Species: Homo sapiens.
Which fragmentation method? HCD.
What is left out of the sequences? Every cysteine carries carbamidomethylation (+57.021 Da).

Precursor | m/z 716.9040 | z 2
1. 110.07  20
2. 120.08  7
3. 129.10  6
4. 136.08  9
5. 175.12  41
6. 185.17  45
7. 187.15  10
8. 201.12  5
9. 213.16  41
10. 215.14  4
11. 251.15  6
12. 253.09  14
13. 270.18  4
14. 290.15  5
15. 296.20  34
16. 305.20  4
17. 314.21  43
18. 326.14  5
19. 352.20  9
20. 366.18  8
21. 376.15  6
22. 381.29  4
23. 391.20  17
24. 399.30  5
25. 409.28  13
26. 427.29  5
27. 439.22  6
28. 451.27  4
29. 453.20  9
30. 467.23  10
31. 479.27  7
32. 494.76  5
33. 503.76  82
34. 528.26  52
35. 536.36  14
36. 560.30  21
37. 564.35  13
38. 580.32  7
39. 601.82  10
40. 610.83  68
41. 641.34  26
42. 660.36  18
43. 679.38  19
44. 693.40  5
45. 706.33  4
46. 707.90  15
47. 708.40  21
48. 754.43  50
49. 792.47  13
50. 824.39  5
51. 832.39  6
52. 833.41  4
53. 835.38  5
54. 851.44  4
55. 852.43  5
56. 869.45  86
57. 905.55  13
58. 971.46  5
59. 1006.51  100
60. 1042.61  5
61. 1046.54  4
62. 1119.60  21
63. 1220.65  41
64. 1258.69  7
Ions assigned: 175.12 y(1) +R | 290.15 y(2) +D | 391.20 y(3) +T | 528.26 y(4) +H | 641.34 y(5) +I | 754.43 y(6) +L | 869.45 y(7) +D | 1006.51 y(8) +H | 503.76 y(8) 2+ | 1119.60 y(9) +L | 560.30 y(9) 2+ | 1220.65 y(10) +T | 610.83 y(10) 2+ | 660.36 y(11) 2+ +V | 213.16 b(2) +IV | 314.21 b(3) +T | 427.29 b(4) +L | 564.35 b(5) +H | 679.38 b(6) +D | 792.47 b(7) +L | 905.55 b(8) +I | 1042.61 b(9) +H | 1258.69 b(11) +TD | 851.44 y(7)-H2O | 852.43 y(7)-NH3 | 494.76 y(8)-H2O 2+ | 601.82 y(10)-H2O 2+ | 296.20 b(3)-H2O | 409.28 b(4)-H2O | 185.17 a(2) | 399.30 a(4) | 536.36 a(5) | 707.90 precursor-H2O 2+ | 187.15 int. TL-CO | 201.12 int. VT | 215.14 int. TL | 251.15 int. LH | 253.09 int. HD | 352.20 int. TLH | 366.18 int. LHD | 451.27 int. VTLH | 467.23 int. TLHD | 479.27 int. LHDL | 110.07 imm(H) | 708.40 precursor-H2O 2+ isotope
Proposed sequence: IVTLHDLIHTDR
Reliability: 0.99
Modifications: none
Molecular formula: C63H105N19O19
Calculated monoisotopic mass: 1431.7834 Da
Bond coverage: 11 of 11
Precursor neutral mass: 1431.793 Da
Order taken from the database: none